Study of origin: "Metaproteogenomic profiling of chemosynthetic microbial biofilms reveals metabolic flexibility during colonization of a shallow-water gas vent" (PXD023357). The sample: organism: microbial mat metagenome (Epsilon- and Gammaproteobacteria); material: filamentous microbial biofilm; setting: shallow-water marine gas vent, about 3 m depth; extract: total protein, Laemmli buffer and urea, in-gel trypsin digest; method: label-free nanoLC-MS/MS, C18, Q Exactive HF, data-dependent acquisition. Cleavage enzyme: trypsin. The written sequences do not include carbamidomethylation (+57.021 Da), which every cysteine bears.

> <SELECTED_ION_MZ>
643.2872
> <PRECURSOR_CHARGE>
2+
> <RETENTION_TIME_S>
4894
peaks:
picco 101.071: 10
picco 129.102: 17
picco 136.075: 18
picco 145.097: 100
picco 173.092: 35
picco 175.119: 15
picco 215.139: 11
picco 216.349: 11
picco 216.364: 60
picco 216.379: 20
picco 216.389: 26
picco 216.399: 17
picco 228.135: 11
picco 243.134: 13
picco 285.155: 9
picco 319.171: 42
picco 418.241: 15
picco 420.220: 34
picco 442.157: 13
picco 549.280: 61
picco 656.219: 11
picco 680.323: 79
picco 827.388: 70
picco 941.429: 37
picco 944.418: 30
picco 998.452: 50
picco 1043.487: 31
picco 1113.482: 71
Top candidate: TADGNFMMVGSR
Confidence in the match: very high
Theoretical neutral mass: 1284.5591 Da | Mass error: +0.6 ppm | Share of listed intensity explained: 64% | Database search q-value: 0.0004 | Neutral mass: 1284.560 Da
Explained peaks: {"145.097": "a2", "173.092": "b2", "175.119": "y1", "319.171": "y3", "418.241": "y4", "442.157": "b5-17", "549.280": "y5", "680.323": "y6", "827.388": "y7", "941.429": "y8", "998.452": "y9", "1113.482": "y10"}